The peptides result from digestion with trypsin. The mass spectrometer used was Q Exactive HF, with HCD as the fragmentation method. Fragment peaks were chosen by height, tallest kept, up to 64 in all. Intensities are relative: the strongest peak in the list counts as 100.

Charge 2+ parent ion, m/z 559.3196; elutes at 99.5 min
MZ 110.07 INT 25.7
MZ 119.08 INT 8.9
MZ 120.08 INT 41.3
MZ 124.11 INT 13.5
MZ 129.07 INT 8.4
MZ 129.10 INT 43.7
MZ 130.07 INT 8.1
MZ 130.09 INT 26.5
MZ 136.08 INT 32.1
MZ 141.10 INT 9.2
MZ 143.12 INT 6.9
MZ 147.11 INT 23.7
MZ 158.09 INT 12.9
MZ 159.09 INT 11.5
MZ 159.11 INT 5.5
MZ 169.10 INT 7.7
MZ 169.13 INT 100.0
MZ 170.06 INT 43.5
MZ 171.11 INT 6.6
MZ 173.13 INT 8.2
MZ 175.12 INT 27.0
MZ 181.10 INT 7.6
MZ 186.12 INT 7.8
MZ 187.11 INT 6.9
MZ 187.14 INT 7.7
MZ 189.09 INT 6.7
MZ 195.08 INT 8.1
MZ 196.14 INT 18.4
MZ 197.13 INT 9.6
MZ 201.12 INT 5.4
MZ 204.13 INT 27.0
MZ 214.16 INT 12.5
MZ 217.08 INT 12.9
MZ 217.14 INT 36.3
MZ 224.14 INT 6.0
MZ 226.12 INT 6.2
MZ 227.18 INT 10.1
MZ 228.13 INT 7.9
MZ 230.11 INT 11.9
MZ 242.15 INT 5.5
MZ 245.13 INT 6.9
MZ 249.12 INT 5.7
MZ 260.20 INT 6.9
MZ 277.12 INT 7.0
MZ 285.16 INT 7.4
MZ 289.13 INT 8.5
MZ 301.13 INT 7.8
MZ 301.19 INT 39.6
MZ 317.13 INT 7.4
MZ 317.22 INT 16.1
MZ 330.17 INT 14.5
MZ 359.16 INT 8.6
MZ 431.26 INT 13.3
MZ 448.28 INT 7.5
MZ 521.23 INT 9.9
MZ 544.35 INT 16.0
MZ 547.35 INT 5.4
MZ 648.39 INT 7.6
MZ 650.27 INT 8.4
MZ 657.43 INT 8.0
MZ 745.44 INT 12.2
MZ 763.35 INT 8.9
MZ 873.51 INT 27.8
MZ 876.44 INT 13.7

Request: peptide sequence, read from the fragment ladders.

The 2+ precursor ion, m/z 559.3196, has neutral mass 1116.625 Da.

The y ladder begins at 19.018 (water plus a proton) and is read from the C-terminus:
y1 147.11: +128.09 = K
y2 260.20: +113.09 = L/I
y3 317.22: +57.02 = G
y4 431.26: +114.04 = N
y5 544.35: +113.09 = L/I
y6 657.43: +113.08 = L/I
y8 873.51: +216.08 = a gap consistent with D + T, or E + S
Interval from the last y ion to the full peptide (MH+): 244.12 = a gap consistent with F + P, or L/I + M

Combined: (244.12 Da)(216.08 Da)LLNGLK. These steps give only the mass of each gap. Any L could be I.

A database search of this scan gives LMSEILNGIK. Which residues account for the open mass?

244.12: LM, 244.125 by calculation
216.08: SE, 216.075 by calculation
Total: 1116.621 Da calculated, 1116.625 Da from the precursor.

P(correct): 0.99
Fragment assignments: 147.11 (y1 +K), 260.20 (y2 +I), 317.22 (y3 +G), 431.26 (y4 +N), 544.35 (y5 +L), 657.43 (y6 +I), 873.51 (y8 +SE), 245.13 (b2 +LM), 129.10 (y1-H2O), 130.09 (y1-NH3), 217.14 (a2)